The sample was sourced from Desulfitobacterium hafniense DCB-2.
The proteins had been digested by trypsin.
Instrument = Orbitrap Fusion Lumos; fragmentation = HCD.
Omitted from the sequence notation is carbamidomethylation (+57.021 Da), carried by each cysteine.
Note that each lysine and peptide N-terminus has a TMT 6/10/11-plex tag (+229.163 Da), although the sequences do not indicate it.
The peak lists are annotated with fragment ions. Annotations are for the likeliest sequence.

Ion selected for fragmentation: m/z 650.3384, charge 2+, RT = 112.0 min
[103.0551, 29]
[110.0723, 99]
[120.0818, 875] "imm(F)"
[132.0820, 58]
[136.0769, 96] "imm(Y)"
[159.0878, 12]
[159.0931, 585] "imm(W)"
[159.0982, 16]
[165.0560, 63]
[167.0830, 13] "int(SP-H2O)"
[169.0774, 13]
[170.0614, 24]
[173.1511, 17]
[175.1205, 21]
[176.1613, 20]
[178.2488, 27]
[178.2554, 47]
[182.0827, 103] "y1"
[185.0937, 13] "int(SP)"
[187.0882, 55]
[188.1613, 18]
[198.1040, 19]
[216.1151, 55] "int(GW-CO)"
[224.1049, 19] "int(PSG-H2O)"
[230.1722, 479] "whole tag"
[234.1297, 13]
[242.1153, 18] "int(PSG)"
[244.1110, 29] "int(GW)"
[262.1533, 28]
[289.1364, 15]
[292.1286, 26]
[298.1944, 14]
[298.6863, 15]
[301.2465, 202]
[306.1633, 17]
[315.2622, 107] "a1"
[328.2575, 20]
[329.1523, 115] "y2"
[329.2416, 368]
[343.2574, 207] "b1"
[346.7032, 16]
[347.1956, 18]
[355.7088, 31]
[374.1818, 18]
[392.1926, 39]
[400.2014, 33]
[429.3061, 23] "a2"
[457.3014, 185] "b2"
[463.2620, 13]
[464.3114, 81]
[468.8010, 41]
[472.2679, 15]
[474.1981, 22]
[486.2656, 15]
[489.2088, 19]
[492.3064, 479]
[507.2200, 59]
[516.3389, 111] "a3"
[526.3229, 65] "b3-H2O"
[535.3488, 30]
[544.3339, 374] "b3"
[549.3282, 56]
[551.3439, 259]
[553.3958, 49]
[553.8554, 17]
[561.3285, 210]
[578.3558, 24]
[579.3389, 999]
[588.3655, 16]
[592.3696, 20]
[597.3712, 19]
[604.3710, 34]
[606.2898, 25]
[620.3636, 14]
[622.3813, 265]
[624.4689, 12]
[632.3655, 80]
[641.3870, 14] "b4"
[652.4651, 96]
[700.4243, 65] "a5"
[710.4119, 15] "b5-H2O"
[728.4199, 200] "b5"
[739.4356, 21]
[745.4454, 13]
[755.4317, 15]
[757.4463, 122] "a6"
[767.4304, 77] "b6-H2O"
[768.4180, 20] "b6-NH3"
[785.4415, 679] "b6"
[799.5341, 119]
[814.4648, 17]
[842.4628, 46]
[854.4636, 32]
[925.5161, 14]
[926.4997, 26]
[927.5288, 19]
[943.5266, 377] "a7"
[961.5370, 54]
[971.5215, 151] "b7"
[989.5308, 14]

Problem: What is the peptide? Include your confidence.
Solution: INSPSGWFY
How sure: high

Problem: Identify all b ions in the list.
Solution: b1, b2, b3, b4, b5, b6 and b7.